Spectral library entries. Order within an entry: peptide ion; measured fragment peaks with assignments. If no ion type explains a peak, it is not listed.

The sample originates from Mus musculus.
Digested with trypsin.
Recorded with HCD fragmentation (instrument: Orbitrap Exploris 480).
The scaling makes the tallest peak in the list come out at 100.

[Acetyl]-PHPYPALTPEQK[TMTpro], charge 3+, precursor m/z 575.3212
<peaks>
[136.0766,9] immonium Y
[141.1031,6] internal PA-CO
[169.0981,20] internal PA
[199.1090,49] internal TP
[215.1403,5] internal LT
[227.1041,43] internal PE
[233.1298,15] internal PY-CO
[249.1362,10] a2
[259.1208,59] b2-H2O
[261.1253,16] internal PY
[277.1315,19] b2
[281.6819,6] y2-NH3(2+)
[282.1832,18] internal PAL
[305.2159,21] intact tag
[355.1634,12] internal PEQ
[358.1784,6] internal PYP
[383.2313,6] internal PALT
[394.2382,7] y4-H2O(2+)
[394.7295,8] y4-NH3(2+)
[403.2435,25] y4(2+)
[429.2160,26] internal PYPA
[451.3229,100] y1
[519.2383,21] b4-H2O
[537.2493,14] b4
[542.3000,11] internal PYPAL
[561.3726,6] y2-H2O
[562.3553,32] y2-NH3
[579.3826,69] y2
[643.3492,6] internal PYPALT
[687.3287,18] b6-H2O
[690.4155,19] y3-H2O
[705.3400,14] b6
[708.4260,45] y3
[800.4124,8] b7-H2O
[805.4797,39] y4
[818.4255,7] b7
</peaks>
Confidence: near certain

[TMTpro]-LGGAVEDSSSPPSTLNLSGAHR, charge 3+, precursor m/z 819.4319
<peaks>
[175.1201,19] y1
[227.0677,9] internal ED-H2O
[229.1199,6] internal VE
[245.0785,6] internal ED
[282.1465,7] internal SPP
[305.2156,8] intact tag
[418.3010,17] b1
[440.2393,9] y4
[527.2719,19] y5
[532.3450,19] b3
[575.3876,9] a4
[576.8139,9] y11(2+)
[603.3826,100] b4
[625.3399,43] y12(2+)
[625.8412,57] y12(2+) iso1
[640.3564,16] y6
[674.4548,7] a5
[702.4516,63] b5
[754.4003,23] y7
[831.4952,21] b6
[867.4853,13] y8
[946.5225,24] b7
[968.5341,10] y9
[1033.5541,8] b8
[1055.5660,15] y10
[1102.5768,10] b9-H2O
[1120.5880,8] b9
[1135.5967,9] y11-NH3
[1152.6200,53] y11
[1153.6218,58] y11 iso1
[1189.6116,13] b10-H2O
[1207.6285,7] b10
[1208.6256,10] b10 iso1
[1249.6724,38] y12
[1250.6753,56] y12 iso1
[1336.7039,6] y13
</peaks>
Confidence: near certain

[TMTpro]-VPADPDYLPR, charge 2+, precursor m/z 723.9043
<peaks>
[136.0767,6] immonium Y
[158.0935,2] y1-NH3
[175.1202,5] y1
[213.0884,6] internal DP
[255.1471,14] y2-NH3
[272.1738,9] y2
[284.1265,3] internal PAD
[305.2161,11] intact tag
[328.1162,1] internal DPD
[376.1532,8] internal PDY
[376.2902,15] a1
[385.2584,2] y3
[404.2856,34] b1
[489.2373,3] internal PDYL
[496.2067,2] internal PADPD
[548.3229,49] y4
[572.3779,2] b3
[646.3251,2] y5-NH3
[659.2717,3] internal PADPDY
[687.4050,17] b4
[743.3781,2] y6-NH3
[760.4039,100] y6
[766.4459,2] b5-H2O
[875.4320,1] y7
[899.4861,6] b6
[1026.4974,1] y9-NH3
[1043.5229,18] y9
</peaks>
Confidence: near certain